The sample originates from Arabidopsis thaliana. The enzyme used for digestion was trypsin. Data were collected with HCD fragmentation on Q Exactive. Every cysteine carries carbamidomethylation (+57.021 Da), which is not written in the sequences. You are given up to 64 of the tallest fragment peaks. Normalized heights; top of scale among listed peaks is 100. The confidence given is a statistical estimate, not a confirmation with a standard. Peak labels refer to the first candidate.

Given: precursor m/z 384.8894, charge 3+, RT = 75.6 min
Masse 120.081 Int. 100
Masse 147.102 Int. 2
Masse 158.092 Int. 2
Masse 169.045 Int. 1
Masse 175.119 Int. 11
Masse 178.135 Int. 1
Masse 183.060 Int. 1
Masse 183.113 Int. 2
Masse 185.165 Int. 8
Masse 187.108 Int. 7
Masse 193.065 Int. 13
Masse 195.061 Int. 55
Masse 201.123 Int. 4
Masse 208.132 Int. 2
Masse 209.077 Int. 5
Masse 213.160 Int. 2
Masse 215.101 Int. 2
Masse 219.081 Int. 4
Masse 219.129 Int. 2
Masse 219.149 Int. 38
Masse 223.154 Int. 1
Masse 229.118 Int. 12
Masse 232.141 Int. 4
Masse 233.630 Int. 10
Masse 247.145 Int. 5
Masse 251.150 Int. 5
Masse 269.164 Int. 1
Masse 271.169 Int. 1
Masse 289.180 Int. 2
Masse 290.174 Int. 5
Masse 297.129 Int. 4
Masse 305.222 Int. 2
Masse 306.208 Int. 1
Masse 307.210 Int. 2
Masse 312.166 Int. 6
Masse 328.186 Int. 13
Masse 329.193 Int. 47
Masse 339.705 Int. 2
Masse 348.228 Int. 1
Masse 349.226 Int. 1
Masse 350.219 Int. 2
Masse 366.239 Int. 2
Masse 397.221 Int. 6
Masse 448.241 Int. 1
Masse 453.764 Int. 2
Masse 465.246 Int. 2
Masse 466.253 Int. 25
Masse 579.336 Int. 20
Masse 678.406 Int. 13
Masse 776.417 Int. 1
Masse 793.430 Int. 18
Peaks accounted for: 175.119 is y(1) +R; 232.141 is y(2) +G; 329.193 is y(3) +P; 466.253 is y(4) +H; 233.630 is y(4)^2+; 579.336 is y(5) +L; 290.174 is y(5)^2+; 678.406 is y(6) +V; 339.705 is y(6)^2+; 793.430 is y(7) +D; 397.221 is y(7)^2+; 453.764 is y(8)^2+ +I; 247.145 is b(2) +FV; 158.092 is y(1)-NH3; 312.166 is y(3)-NH3; 448.241 is y(4)-H2O; 776.417 is y(7)-NH3; 219.149 is a(2); 185.165 is int VI-CO; 187.108 is int DV-CO; 201.123 is int ID-CO; 213.160 is int VI; 215.101 is int DV; 223.154 is int LH-CO; 229.118 is int ID; 251.150 is int LH; 328.186 is int VID; 350.219 is int VLH; 465.246 is int DVLH; 120.081 is immonium F
Rank 1: FVIDVLHPGR - 0.99
Modifications: none
Elemental formula: C54H85N15O13
Error: +1.1 ppm
Matched intensity: 78%
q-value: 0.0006
Measured neutral mass: 1151.646 Da
Peptide ends: one end was not made by the enzyme
Order taken from the database: F1-V2